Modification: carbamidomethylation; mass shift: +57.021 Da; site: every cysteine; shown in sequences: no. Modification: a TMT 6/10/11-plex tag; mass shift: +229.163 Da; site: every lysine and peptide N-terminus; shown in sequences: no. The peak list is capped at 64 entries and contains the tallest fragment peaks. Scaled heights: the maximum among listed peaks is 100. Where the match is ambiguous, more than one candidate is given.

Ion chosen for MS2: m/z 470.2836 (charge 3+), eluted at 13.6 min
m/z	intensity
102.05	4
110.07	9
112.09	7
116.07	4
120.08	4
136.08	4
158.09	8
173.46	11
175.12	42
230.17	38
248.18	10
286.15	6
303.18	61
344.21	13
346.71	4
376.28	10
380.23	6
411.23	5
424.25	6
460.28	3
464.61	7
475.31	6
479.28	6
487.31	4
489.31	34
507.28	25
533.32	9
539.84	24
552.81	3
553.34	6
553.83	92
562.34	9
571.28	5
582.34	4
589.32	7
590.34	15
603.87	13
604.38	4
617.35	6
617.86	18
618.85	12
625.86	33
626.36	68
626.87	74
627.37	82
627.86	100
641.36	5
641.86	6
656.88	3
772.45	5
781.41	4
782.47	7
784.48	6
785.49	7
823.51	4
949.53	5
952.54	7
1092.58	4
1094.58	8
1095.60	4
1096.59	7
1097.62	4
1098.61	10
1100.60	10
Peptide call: NYIKEQR
Match probability: 99%
Modified residues: only the fixed ones; Molecular formula: C57[13C]8H107N15[15N]2O17; Monoisotopic mass: 1407.8240 Da; Error: +3.5 ppm; Backbone bonds with an ion: 5 of 6; Source protein: Fibrous sheath-interacting protein 2 (FSIP2, Q5CZC0); Position in protein: 154-160; Observed mass: 1407.829 Da; Residues the ladder does not order: I3-K4
Matched peaks: 175.12 (y1) | 303.18 (y2) | 533.32 (y6^2+) | 344.21 (b1) | 507.28 (b2) | 489.31 (b4^2+) | 553.83 (b5^2+) | 617.86 (b6^2+) | 158.09 (y1-NH3) | 286.15 (y2-NH3) | 772.45 (y4-NH3) | 479.28 (a2) | 464.61 (precursor-NH3^3+) | 102.05 (Imm-E) | 112.09 (Imm-R-NH3) | 136.08 (Imm-Y) | 230.17 (whole tag)

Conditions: Species: Homo sapiens. Sample conditions: material: sperm from semen; clinical group: normal. Proteins were cut into peptides with trypsin. MS/MS on Orbitrap Fusion, fragmentation by HCD.